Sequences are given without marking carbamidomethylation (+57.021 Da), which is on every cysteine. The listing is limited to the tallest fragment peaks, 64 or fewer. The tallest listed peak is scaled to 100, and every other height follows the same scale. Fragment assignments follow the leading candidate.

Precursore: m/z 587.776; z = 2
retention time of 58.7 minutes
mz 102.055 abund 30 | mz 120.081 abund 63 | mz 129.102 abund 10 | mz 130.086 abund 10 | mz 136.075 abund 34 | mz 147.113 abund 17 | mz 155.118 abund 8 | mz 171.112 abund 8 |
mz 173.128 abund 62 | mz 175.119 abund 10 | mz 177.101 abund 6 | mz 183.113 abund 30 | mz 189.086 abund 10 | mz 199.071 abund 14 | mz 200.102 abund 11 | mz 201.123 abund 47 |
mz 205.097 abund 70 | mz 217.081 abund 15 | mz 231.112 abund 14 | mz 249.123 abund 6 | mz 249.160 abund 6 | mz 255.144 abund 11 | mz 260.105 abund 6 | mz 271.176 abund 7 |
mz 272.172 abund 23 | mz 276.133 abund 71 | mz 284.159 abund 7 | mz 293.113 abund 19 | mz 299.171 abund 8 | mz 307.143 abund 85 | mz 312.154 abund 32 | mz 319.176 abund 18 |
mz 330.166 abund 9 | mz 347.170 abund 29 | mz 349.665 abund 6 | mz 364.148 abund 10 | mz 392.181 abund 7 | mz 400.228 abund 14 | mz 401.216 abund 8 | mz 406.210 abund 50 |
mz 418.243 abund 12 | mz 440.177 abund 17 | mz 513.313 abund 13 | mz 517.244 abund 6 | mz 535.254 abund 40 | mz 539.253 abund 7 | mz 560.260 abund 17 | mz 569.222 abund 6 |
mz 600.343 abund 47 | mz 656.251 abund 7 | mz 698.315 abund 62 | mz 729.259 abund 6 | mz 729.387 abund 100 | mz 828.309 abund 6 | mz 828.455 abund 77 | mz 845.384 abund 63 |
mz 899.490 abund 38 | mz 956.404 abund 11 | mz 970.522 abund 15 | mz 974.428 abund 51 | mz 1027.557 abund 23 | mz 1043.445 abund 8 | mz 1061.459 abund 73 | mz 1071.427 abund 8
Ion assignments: y1 +K at 147.113, y2 +C at 307.143, y3 +V at 406.210, y4 +E at 535.254, y5 +Y at 698.315, y5(2+) at 349.665, y6 +F at 845.384, y7 +E at 974.428, y8 +S at 1061.459, b2 +LS at 201.123, b3 +E at 330.166, y1-18 at 129.102, y1-17 at 130.086, y4-18 at 517.244, y8-18 at 1043.445, b2-18 at 183.113, b3-18 at 312.154, a2 at 173.128, int SE-28 at 189.086, int SE-18 at 199.071, int SE at 217.081, int VC at 260.105, int YE at 293.113, int SEF at 364.148, int YEV at 392.181, int EFY at 440.177, int FYEV at 539.253, int EFYE at 569.222, immonium E at 102.055, immonium F at 120.081, immonium Y at 136.075
Putative IDs:
1. LSEFYEVCK [0.99]
PTMs: only the fixed ones
Monoisotopic mass: 1173.5376 Da
Share of listed intensity explained: 56%
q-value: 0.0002
Source protein: ENTH domain-containing protein (AXG93_3524s1160, A0A176WT54)
Location: 503-511
Observed mass: 1173.537 Da
Likely co-fragmented peptide: FGAAVESLQPR, 2+, precursor 587.81. Ions: y1 at 175.119, b2 at 205.097, y2 at 272.172, b3 at 276.133, b4 at 347.170, y3 at 400.228, y4 at 513.313, y5 at 600.343, y6 at 729.387, y7 at 828.455, y8 at 899.490, y10 at 1027.557

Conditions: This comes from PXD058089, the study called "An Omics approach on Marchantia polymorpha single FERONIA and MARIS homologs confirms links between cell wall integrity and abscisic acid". The origin of the sample is Marchantia polymorpha. Recorded for this sample: run type: fraction series; material: thallus with rhizoids; pooled conditions: Tak-1, Tak-2, Mpfer-1, Mpmri-1; extract: strong cation exchange fractionation; fraction: SCX fraction 6. Digested with trypsin. These are HCD spectra acquired on Q Exactive Plus.